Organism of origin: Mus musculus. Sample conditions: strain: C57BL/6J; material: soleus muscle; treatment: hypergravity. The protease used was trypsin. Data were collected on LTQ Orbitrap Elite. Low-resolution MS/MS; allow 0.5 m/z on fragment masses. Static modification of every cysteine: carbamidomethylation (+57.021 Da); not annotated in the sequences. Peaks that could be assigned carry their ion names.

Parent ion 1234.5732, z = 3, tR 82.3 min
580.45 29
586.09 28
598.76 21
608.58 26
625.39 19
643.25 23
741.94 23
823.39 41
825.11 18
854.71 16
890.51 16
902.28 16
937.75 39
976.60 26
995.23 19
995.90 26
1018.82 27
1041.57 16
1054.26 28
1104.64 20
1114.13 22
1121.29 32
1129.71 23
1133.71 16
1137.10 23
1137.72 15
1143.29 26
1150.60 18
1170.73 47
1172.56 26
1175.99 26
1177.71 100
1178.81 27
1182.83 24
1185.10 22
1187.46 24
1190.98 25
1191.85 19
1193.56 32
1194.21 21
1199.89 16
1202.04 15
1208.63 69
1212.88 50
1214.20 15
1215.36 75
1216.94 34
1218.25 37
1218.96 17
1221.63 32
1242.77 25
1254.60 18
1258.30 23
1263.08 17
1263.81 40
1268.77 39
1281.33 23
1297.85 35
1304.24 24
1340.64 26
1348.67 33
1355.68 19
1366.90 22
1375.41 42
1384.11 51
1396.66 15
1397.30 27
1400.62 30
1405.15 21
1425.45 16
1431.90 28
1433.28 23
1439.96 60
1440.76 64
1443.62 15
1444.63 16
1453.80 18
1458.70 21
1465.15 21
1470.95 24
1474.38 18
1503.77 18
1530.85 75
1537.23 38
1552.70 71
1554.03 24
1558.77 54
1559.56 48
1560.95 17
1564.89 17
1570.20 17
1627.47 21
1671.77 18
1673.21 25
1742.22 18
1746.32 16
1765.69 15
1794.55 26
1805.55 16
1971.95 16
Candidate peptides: unknown